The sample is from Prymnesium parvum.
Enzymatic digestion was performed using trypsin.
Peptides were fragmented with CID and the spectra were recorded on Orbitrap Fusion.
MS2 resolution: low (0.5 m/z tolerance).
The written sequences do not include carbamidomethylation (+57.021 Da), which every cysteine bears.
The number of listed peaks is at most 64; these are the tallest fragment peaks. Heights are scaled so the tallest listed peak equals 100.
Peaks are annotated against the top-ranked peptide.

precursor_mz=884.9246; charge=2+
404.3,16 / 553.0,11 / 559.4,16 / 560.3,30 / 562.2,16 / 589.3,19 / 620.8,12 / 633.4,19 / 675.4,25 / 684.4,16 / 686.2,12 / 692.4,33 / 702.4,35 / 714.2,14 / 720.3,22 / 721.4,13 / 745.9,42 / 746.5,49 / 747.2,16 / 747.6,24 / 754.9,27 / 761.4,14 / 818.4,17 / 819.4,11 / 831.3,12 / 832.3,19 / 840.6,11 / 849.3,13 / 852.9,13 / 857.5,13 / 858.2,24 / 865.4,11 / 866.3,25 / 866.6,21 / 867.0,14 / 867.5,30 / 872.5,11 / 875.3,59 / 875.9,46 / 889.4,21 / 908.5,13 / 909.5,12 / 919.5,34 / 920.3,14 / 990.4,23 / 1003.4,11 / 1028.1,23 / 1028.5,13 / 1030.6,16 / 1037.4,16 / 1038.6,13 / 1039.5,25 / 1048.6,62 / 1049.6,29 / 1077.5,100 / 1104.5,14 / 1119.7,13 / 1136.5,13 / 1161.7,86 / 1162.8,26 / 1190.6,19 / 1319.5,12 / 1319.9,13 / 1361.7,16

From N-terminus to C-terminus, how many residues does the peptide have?
Residue count: 16.

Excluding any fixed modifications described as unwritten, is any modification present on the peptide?
Negative.

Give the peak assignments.
y5+ 633.4
y7+ 832.3
y8+ 889.4
y9+ 990.4
y10+ 1077.5
y11+ 1190.6
y13+ 1361.7
y14++ 754.9
b6+ 692.4
b11+ 1136.5
b5-NH3+ 562.2
b6-NH3+ 675.4
b9-H2O+ 919.5
y6+ or b7-H2O+ 761.4
precursor-H2O++ 875.9

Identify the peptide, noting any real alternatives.
#1 LFFGNISTGAQDDQQK (very strong, 99%)

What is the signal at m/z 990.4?
m/z 990.4 is labelled y9+, which refers to the last 9 residues (TGAQDDQQK), charge 1+.

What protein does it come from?
AAA+ ATPase domain-containing protein (AB1Y20_008392, A0AB34ITP7), residues 614 to 629.

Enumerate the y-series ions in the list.
y5, y7, y8, y9, y10, y11, y13 and y14.